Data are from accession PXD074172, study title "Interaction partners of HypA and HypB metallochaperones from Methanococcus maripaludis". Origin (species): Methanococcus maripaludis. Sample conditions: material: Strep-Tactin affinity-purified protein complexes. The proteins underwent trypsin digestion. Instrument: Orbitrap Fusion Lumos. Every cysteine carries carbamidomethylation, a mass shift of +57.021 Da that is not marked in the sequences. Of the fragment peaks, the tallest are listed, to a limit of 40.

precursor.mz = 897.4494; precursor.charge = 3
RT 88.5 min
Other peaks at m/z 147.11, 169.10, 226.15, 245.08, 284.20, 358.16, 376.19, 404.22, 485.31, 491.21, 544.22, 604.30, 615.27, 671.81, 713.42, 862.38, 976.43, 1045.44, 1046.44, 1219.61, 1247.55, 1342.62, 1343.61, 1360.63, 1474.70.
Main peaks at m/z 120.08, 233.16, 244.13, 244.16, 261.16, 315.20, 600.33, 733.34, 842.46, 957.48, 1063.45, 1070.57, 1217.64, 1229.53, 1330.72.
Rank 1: IFE[+14.0157]EAEENSPSIIFIDEIDAVAPK
Estimated probability: 85%
Other contenders: none found
Modifications: methylation on E3 | Molecular formula: C122H188N26O42 | Monoisotopic mass: 2689.3374 Da | Matched intensity: 89% | Precursor neutral mass: 2689.326 Da
Explained peaks:
- y1+, 147.11
- y2+, 244.16
- y3+, 315.20
- y5+, 485.31
- y6+, 600.33
- y7+, 713.42
- y8+, 842.46
- y9+, 957.48
- y10+, 1070.57
- y11+, 1217.64
- y12+, 1330.72
- b2+, 261.16
- b3+, 404.22
- b5+, 604.30
- b6+, 733.34
- b7+, 862.38
- b8+, 976.43
- b9+, 1063.45
- b11+, 1247.55
- b12+, 1360.63
- y2-H2O+, 226.15
- b9-H2O+, 1045.44
- b11-H2O+, 1229.53
- b12-H2O+, 1342.62
- b12-NH3+, 1343.61
- a2+, 233.16
- int(AP), 169.10
- int(DE), 245.08
- int(IDE), 358.16
- int(FID), 376.19
- int(FE[+14.0157]EA), 491.21
- Imm-F, 120.08
- b9-H2O+ 13C, 1046.44